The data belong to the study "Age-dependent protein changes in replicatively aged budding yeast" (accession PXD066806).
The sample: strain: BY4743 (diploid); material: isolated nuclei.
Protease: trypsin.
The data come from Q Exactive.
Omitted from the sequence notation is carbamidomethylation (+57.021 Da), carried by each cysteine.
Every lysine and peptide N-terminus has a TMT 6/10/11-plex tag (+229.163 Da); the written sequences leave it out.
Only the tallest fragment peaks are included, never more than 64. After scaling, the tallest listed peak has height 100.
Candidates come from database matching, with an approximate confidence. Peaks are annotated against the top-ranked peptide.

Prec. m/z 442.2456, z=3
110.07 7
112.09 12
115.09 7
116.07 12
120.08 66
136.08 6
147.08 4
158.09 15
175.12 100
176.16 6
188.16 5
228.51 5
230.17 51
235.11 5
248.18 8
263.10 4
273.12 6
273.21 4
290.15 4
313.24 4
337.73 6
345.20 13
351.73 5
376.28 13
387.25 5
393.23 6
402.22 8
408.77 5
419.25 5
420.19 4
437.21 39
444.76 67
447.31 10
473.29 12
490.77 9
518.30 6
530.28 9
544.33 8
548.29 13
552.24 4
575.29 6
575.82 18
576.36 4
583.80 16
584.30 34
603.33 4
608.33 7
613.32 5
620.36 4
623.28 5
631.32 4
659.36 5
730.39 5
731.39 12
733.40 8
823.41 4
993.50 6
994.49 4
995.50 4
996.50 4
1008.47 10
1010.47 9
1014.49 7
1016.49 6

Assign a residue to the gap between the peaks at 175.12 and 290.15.
A residue mass of 115.03, that of aspartate (D), matches the observed gap of 115.03.

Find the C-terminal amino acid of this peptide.
Arginine, i.e. R.

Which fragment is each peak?
175.12 -> y1, 290.15 -> y2, 437.21 -> y3, 552.24 -> y4, 623.28 -> y5, 490.77 -> y6(2+), 345.20 -> b1, 351.73 -> b2(2+), 387.25 -> b3(2+), 444.76 -> b4(2+), 518.30 -> b5(2+), 575.82 -> b6(2+), 158.09 -> y1-17, 273.12 -> y2-17, 420.19 -> y3-17, 235.11 -> int DF-28, 263.10 -> int DF, 544.33 -> int KAD, 112.09 -> Imm-R-17, 120.08 -> Imm-F, 230.17 -> intact tag

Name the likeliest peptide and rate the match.
DKADFDR (prob. 99%)